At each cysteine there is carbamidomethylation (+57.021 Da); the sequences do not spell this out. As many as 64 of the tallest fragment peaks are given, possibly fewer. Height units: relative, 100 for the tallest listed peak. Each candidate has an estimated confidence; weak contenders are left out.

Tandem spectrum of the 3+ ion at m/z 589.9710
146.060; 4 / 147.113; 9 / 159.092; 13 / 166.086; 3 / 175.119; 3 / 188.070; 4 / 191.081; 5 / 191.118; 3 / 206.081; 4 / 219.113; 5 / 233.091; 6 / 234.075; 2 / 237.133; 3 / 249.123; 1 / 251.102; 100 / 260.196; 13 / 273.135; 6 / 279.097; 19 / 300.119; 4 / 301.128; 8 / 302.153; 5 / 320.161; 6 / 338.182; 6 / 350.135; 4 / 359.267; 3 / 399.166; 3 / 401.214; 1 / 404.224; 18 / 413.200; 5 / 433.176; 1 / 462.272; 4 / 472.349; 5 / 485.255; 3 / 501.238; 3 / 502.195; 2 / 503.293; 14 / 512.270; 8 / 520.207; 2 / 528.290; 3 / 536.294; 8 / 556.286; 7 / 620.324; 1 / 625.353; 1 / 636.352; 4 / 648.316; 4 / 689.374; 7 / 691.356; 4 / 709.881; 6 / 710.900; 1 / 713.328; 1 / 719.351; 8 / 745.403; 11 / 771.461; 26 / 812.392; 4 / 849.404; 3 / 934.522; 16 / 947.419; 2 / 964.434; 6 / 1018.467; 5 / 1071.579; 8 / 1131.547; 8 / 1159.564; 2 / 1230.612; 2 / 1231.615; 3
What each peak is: 147.113 = y1 | 260.196 = y2 | 359.267 = y3 | 472.349 = y4 | 771.461 = y7 | 934.522 = y8 | 1071.579 = y9 | 536.294 = y9^2 | 636.352 = y11^2 | 709.881 = y12^2 | 745.403 = y13^2 | 279.097 = b2 | 350.135 = b3 | 251.102 = a2 | 191.118 = internal AF-CO | 219.113 = internal AF | 237.133 = internal VH | 249.123 = internal FT | 273.135 = internal HY-CO | 300.119 = internal PSD | 301.128 = internal HY | 320.161 = internal AFT | 338.182 = internal TVH | 413.200 = internal PSDL | 512.270 = internal PSDLV | 625.353 = internal PSDLVL
Rank 1: DYAFTVHYPSDLVLK
How sure: very high, 99%
Modifications: none
Elemental formula: C84H122N18O24
Mass error: +1.8 ppm
Explained intensity: 63%
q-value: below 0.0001
Neutral mass: 1766.891 Da
Order not fixed by the main ion series: D1-Y2, T5-V6, P9-D11
Likely co-fragmented peptide: VM[Oxidation]DASPWDCWVGTAR/3 at m/z 589.59, with 175.119 = y1 | 404.224 = y4 | 433.176 = b4 | 503.293 = y5 | 520.207 = b5 | 689.374 = y6 | 849.404 = y7 | 964.434 = y8

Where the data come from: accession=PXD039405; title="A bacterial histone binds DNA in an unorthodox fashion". Cleavage enzyme: trypsin. Fragmentation technique: HCD.